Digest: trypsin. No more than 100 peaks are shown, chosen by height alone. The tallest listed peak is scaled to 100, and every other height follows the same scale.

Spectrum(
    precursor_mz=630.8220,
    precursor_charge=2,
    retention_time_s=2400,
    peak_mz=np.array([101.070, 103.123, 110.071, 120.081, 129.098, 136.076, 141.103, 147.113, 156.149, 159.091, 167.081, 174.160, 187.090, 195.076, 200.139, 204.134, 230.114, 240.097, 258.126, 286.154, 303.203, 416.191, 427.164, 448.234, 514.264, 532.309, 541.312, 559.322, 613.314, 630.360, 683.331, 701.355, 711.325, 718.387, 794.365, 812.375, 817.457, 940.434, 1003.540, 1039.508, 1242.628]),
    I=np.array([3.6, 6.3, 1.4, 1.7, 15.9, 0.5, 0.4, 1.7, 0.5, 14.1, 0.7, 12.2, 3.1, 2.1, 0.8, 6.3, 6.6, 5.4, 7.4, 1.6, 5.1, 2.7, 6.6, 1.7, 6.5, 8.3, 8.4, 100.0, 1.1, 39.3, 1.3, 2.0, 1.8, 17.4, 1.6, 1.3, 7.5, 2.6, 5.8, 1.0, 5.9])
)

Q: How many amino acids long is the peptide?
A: 10 residues long.

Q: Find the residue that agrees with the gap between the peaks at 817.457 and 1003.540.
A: Gap of 186.083 observed, consistent with residue mass 186.079 for tryptophan (W).

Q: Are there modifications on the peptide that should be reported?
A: None.

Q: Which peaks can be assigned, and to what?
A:
a1 101.070
y1 147.113
imm(W) 159.091
y2 204.134
a2 230.114
b2-H2O 240.097
y3 303.203
a3 416.191
b3-NH3 427.164
y5 532.309
y6-NH3 701.355
b5-H2O 711.325
y6 718.387
b6-H2O 812.375
y7 817.457
b7-H2O 940.434
y8 1003.540
b8-H2O 1039.508

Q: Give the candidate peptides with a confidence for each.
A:
1. QEWVWTQVGK: 0.99

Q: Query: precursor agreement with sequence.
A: Error in ppm: -0.3 (calculated m/z 630.8222).